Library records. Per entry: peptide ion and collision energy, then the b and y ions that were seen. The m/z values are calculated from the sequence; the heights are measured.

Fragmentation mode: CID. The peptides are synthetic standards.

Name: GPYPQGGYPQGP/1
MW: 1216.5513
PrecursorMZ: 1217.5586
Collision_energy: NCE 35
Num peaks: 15
398.203 10 y4
543.256 6 b5
561.267 8 y5
600.278 5 b6
618.288 1 y6
657.299 13 b7
675.310 5 y7
803.368 23 y8
820.362 73 b8
900.421 100 y9
917.415 4 b9
1045.474 35 b10
1063.484 17 y10
1102.495 40 b11
1160.537 2 y11

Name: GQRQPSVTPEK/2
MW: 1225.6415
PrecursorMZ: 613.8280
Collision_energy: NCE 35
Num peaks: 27
186.087 1 b2
276.155 2 y2
284.154 1 b5^2
287.166 1 y5^2
342.188 6 b3
373.208 64 y3
377.204 1 b7^2
379.208 1 y7^2
427.728 2 b8^2
443.237 1 y8^2
470.247 10 b4
474.256 23 y4
476.254 2 b9^2
521.288 3 y9^2
540.775 7 b10^2
567.300 3 b5
573.324 3 y5
585.317 1 y10^2
654.332 3 b6
660.356 1 y6
753.400 34 b7
757.409 14 y7
854.448 100 b8
885.468 3 y8
951.501 1 b9
1041.569 1 y9
1080.543 22 b10

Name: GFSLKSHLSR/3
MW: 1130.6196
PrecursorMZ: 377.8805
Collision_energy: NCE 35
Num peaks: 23
131.579 1 y2^2
175.119 20 y1
188.121 3 y3^2
205.097 83 b2
256.651 12 y4^2
262.151 44 y2
267.158 1 b5^2
292.129 26 b3
300.167 23 y5^2
364.214 100 y6^2
375.235 2 y3
379.203 1 b7^2
405.213 2 b4
435.745 13 b8^2
479.261 3 b9^2
512.294 15 y4
533.308 1 b5
537.806 5 y9^2
599.326 58 y5
620.340 2 b6
727.421 12 y6
757.399 6 b7
870.483 1 b8

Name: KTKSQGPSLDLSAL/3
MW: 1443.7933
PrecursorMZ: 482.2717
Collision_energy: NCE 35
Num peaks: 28
203.139 2 y2
223.142 1 b4^2
230.150 1 b2
287.171 1 b5^2
290.171 1 y3
358.245 1 b3
364.208 1 b7^2
403.255 1 y4
407.725 2 b8^2
445.277 1 b4
464.267 14 b9^2
518.282 1 y5
521.780 1 b10^2
573.336 1 b5
578.322 3 b11^2
608.333 1 y12^2
621.838 17 b12^2
630.357 1 b6
631.366 1 y6
657.357 100 b13^2
718.398 1 y7
727.410 1 b7
814.442 1 b8
815.451 1 y8
872.472 1 y9
927.526 1 b9
1042.553 1 b10
1155.637 1 b11

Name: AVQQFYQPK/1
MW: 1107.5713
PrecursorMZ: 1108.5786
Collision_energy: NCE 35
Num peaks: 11
372.224 12 y3
427.230 15 b4
535.287 41 y4
574.298 75 b5
682.356 39 y5
737.362 100 b6
810.414 33 y6
865.420 86 b7
938.473 30 y7
962.473 10 b8
1037.542 3 y8

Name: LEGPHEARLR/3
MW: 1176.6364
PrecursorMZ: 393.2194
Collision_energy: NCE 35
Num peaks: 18
175.119 1 y1
222.656 1 y3^2
243.134 9 b2
258.174 8 y4^2
288.203 1 y2
300.155 1 b3
322.696 1 y5^2
439.751 5 y7^2
445.728 1 b8^2
468.262 100 y8^2
502.270 1 b9^2
515.341 1 y4
532.783 24 y9^2
534.267 1 b5
644.384 1 y5
663.310 2 b6
781.443 1 y6
890.448 1 b8

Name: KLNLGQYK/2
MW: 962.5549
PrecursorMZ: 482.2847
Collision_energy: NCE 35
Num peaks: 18
147.113 14 y1
235.160 1 b4^2
242.186 7 b2
248.132 4 y4^2
263.671 1 b5^2
310.176 19 y2
356.229 4 b3
409.232 3 b7^2
418.237 4 y7^2
438.235 11 y3
469.313 8 b4
495.256 27 y4
526.335 5 b5
608.340 19 y5
654.393 16 b6
722.383 83 y6
817.457 40 b7
835.467 100 y7

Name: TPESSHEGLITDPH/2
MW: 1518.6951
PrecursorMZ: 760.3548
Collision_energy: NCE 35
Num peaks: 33
253.130 25 y2
328.150 1 b3
368.156 2 y3
384.662 1 b7^2
413.172 1 b8^2
415.182 1 b4
441.222 1 y8^2
469.204 5 y4
502.214 1 b5
509.751 1 y9^2
526.256 1 b10^2
576.780 1 b11^2
582.288 6 y5
596.783 2 y11^2
634.294 1 b12^2
639.273 1 b6
661.305 5 y12^2
682.820 1 b13^2
695.372 1 y6
709.831 3 y13^2
752.394 5 y7
768.316 2 b7
825.337 1 b8
881.436 3 y8
938.421 8 b9
1018.495 3 y9
1051.505 12 b10
1105.527 3 y10
1152.553 5 b11
1192.559 3 y11
1267.580 100 b12
1321.602 1 y12
1364.633 2 b13

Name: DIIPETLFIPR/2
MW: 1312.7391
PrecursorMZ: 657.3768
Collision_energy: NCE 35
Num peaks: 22
229.118 11 b2
272.172 8 y2
323.208 1 y5^2
342.202 18 b3
385.256 6 y3
439.255 1 b4
486.779 78 y8^2
532.324 6 y4
543.321 24 y9^2
568.298 1 b5
599.863 1 y10^2
645.408 3 y5
669.345 1 b6
746.456 3 y6
782.429 4 b7
875.499 1 y7
929.498 6 b8
972.551 100 y8
1042.582 12 b9
1085.635 4 y9
1139.635 1 b10
1198.719 1 y10

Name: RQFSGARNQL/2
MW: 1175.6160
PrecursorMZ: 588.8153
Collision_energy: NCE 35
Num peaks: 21
260.160 3 y2
285.167 6 b2
288.648 1 b5^2
373.201 1 y7^2
374.203 4 y3
402.217 43 b7^2
432.235 15 b3
459.239 47 b8^2
510.765 8 y9^2
519.267 12 b4
523.268 100 b9^2
530.305 2 y4
576.289 10 b5
601.342 1 y5
647.326 28 b6
658.363 8 y6
745.395 17 y7
803.427 6 b7
892.464 26 y8
917.470 1 b8
1020.522 41 y9

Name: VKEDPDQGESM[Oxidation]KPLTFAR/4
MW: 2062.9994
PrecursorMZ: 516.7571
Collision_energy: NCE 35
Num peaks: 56
175.119 1 y1
179.110 1 b3^2
197.116 1 y3^2
228.171 7 b2
236.624 1 b4^2
246.156 2 y2
247.640 2 y4^2
278.173 1 y7^3
285.150 1 b5^2
304.182 1 y5^2
327.185 1 y8^3
342.664 38 b6^2
352.708 6 y6^2
356.195 6 y9^3
357.213 4 b3
393.224 15 y3
399.210 6 y10^3
406.693 94 b7^2
416.756 4 y7^2
418.217 24 y11^3
435.204 13 b8^2
454.206 5 b12^3
460.903 50 y12^3
472.240 26 b4
486.557 6 b13^3
490.273 19 y8^2
494.272 16 y4
499.725 66 b9^2
524.252 1 b14^3
533.789 67 y9^2
543.241 5 b10^2
557.935 7 b15^3
569.293 4 b5
598.311 22 y10^2
606.957 16 b16^3
607.356 16 y5
612.953 17 y16^3
616.759 2 b11^2
626.821 100 y11^2
630.636 1 b17^3
655.651 13 y17^3
680.806 6 b12^2
684.320 26 b6
690.851 29 y12^2
704.409 7 y6
729.332 1 b13^2
748.364 2 y13^2
785.875 2 b14^2
796.891 1 y14^2
812.378 9 b7
832.504 1 y7
836.398 2 b15^2
854.404 1 y15^2
869.400 2 b8
998.443 1 b9
1232.510 1 b11

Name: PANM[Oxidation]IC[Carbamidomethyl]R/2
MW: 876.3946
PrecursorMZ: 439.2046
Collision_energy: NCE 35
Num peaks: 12
169.097 5 b2
175.119 8 y1
283.140 2 b3
335.150 3 y2
355.160 3 y5^2
390.678 9 y6^2
430.175 100 b4
448.234 4 y3
543.260 5 b5
703.290 2 b6
709.312 11 y5
780.349 4 y6

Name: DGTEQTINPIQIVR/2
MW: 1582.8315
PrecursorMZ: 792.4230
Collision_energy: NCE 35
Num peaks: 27
274.103 5 b3
274.187 5 y2
387.271 10 y3
403.146 2 b4
420.259 1 y7^2
515.330 16 y4
527.324 1 y9^2
531.205 5 b5
591.354 1 y10^2
628.414 2 y5
632.252 7 b6
655.875 2 y11^2
706.399 1 y12^2
725.467 59 y6
734.910 1 y13^2
745.336 19 b7
839.510 100 y7
859.379 13 b8
952.594 23 y8
956.432 1 b9
1053.641 24 y9
1069.516 7 b10
1181.700 10 y10
1197.575 7 b11
1310.659 7 b12
1310.743 7 y11
1409.727 12 b13

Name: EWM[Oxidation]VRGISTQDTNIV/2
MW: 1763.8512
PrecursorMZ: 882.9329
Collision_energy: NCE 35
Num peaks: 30
316.129 1 b2
345.213 1 y3
446.261 2 y4
463.165 1 b3
488.239 1 b8^2
561.288 1 y5
562.233 1 b4
602.320 1 y11^2
660.306 1 b11^2
689.346 6 y6
710.830 2 b12^2
718.334 11 b5
725.372 5 y13^2
767.851 19 b13^2
775.356 6 b6
790.394 7 y7
818.412 3 y14^2
824.393 100 b14^2
888.440 11 b7
975.472 11 b8
990.510 1 y9
1047.532 7 y10
1076.519 10 b9
1203.633 5 y11
1204.578 12 b10
1302.701 4 y12
1319.605 5 b11
1420.653 5 b12
1449.737 1 y13
1534.695 1 b13